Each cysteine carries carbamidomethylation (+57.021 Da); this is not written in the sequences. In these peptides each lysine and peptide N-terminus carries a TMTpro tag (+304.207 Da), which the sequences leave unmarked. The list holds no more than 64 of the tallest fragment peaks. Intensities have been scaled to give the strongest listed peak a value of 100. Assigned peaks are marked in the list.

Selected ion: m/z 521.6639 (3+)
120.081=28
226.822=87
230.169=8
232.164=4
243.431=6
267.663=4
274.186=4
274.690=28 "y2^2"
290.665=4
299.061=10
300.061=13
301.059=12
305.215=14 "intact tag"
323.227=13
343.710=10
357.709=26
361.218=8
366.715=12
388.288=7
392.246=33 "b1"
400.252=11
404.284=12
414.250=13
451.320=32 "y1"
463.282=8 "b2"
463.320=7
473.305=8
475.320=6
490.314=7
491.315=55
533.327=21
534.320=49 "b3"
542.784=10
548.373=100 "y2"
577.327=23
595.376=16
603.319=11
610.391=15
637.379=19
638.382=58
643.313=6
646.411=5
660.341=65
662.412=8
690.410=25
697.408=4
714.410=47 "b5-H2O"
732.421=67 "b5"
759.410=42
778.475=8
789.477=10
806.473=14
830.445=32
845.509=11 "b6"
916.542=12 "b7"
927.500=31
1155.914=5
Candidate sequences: {"SAAPTIAVPK": "99%"}
Calculated mass: 1561.9689 Da
Precursor error: +0.6 ppm
Explained intensity: 33%
Bond coverage: 8 of 9
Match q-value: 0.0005
Organism: Bdellovibrio bacteriovorus
Residues whose order the peaks leave open: P4-T5
Likely co-fragmented peptide: SVFPAVGNQSVR (3+, m/z 522.30): y2 274.186, y3 361.218, b2 491.315, y5 603.319, b3 638.382, y6 660.341, y7 759.410, b5 806.473, y8 830.445, y9 927.500

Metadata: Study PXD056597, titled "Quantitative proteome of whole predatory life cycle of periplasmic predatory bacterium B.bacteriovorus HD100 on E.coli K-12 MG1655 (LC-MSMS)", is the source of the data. Sample species: Bdellovibrio bacteriovorus HD100. Experimental condition: strain: HD100 and K-12 MG1655; material: cell pellet; genotype: wild type; medium: Ca/HEPES buffer. Protease: trypsin. Measured on Orbitrap Fusion Lumos.